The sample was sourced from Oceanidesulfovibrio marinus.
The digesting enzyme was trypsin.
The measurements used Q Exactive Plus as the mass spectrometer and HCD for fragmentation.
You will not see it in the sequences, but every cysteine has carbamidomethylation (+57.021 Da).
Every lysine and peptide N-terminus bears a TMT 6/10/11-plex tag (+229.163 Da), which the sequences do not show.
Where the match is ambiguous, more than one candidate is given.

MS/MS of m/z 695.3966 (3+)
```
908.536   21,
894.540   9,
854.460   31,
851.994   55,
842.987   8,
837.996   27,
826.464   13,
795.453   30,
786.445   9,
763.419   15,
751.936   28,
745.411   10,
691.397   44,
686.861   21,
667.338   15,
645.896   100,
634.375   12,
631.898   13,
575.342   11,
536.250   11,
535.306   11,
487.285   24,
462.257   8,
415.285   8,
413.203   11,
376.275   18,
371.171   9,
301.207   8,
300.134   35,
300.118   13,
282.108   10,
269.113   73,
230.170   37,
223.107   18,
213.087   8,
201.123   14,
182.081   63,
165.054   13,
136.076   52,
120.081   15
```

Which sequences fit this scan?
1) TMLSTLGKPDSLISY: firm, 99%

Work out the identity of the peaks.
{"Imm-Y": 136.08, "y1": 182.08, "internal LS": 201.12, "internal PD": 213.09, "tag ion": 230.17, "y2": 269.11, "internal PDS-H2O": 282.11, "internal PDS": 300.12, "internal PDSL": 413.20, "internal GK": 415.29, "b2": 462.26, "b3": 575.34, "b8^2": 645.90, "b5-H2O": 745.41, "b10^2": 751.94, "b5": 763.42, "b11-H2O^2": 786.45, "b11^2": 795.45, "b12-H2O^2": 842.99, "b12^2": 851.99, "b13^2": 908.54}

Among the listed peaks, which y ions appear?
y1 and y2.

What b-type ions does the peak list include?
b2, b3, b5, b8, b10, b11, b12 and b13.

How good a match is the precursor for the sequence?
Calc. m/z 695.3953, error +1.9 ppm.